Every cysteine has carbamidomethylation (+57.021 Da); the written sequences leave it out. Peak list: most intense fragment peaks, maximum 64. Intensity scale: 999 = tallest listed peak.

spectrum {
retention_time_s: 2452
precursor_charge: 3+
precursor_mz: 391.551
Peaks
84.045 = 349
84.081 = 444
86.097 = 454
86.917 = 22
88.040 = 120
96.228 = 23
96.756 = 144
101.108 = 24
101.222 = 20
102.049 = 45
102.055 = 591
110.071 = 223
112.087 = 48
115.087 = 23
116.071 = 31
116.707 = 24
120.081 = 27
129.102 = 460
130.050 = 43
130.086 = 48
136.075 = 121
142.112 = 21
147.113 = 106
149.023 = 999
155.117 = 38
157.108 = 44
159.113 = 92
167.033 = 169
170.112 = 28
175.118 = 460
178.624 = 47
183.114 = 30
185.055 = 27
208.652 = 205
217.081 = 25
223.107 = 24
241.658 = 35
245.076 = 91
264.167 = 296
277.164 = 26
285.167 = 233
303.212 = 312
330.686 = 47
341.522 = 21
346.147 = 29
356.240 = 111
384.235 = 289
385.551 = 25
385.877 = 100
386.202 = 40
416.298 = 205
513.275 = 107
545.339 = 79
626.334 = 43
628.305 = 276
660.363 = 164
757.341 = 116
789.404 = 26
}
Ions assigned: y1 = 175.118; y2 = 303.212; y3 = 416.298; y3++ = 208.652; y4 = 545.339; y5 = 660.363; y5++ = 330.686; y6 = 789.404; b3 = 384.235; b4 = 513.275; b5 = 628.305; b6 = 757.341; y1-H2O = 157.108; y4-H2O++ = 264.167; y6-H2O++ = 386.202; a3 = 356.240; parent-H2O+++ = 385.551; parent-NH3+++ = 385.877; internal ED-CO = 217.081; internal ED = 245.076; imm E-H2O = 84.045; imm K-NH3 = 84.081; imm L/I = 86.097; imm D = 88.040; imm K = 101.108; imm E = 102.055; imm R-NH3 = 112.087
Potential peptides:
1. RNLEDEIKR	99%
Chemical formula: C48H85N17O17 | Calculated monoisotopic mass: 1171.6309 Da | Bonds covered: 6 of 8 | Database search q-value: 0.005 | Order taken from the database: R1-L3

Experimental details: Taxonomy: Trichoplax sp. H2. Enzyme used for proteolysis: trypsin. The mass spectrometer used was Q Exactive, with HCD as the fragmentation method.